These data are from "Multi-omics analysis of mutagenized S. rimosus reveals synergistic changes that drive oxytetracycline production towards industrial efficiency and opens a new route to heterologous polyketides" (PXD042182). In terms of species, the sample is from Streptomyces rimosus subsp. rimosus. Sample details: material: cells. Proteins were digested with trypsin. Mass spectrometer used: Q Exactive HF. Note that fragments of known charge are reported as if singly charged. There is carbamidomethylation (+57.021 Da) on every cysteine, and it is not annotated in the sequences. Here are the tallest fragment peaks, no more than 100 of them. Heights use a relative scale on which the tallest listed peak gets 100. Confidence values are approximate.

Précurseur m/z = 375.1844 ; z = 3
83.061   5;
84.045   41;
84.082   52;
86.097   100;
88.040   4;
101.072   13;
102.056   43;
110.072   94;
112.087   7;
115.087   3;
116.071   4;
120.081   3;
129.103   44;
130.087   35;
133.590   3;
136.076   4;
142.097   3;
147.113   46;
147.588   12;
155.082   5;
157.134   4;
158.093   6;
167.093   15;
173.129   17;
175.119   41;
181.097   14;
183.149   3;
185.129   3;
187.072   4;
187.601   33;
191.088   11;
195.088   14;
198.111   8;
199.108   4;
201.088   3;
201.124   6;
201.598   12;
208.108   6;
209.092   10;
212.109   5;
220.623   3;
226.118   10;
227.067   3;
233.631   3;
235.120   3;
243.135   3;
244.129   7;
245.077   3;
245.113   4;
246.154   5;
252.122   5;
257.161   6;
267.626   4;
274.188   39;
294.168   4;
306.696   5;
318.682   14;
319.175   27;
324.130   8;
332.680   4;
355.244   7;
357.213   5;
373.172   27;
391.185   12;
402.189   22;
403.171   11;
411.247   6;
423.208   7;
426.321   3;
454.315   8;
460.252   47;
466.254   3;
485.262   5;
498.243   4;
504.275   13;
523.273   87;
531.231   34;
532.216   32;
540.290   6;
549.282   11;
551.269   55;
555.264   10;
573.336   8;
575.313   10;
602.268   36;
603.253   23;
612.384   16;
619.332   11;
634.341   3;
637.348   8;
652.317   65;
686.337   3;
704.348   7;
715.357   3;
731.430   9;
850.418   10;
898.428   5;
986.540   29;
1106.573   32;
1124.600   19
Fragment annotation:
147.113 y1 +K
391.185 y3 +ED
504.275 y4 +L
575.313 y5 +A
704.348 y6 +E
898.428 y8 +GH
498.243 y9^2+ +P
226.118 b2 +QP
129.103 y1-H2O
130.087 y1-NH3
244.129 y2-H2O
245.113 y2-NH3
373.172 y3-H2O
686.337 y6-H2O
208.108 b2-H2O
209.092 b2-NH3
402.189 b4-H2O
403.171 b4-NH3
201.598 b4-H2O^2+
531.231 b5-H2O
532.216 b5-NH3
602.268 b6-H2O
603.253 b6-NH3
715.357 b7-H2O
101.072 a1
324.130 int(GHE)
84.045 immonium E-H2O
84.082 immonium K-NH3
86.097 immonium L/I
88.040 immonium D
102.056 immonium E
110.072 immonium H
Top hit: QPGHEALEDK
How sure: 99%
Modified residues: none
Formula: C47H74N14O18
Calculated mass: 1122.5306 Da
Mass error: +0.7 ppm
Bonds covered: 7 of 9
Taxon: Streptomyces rimosus
Neutral mass: 1122.531 Da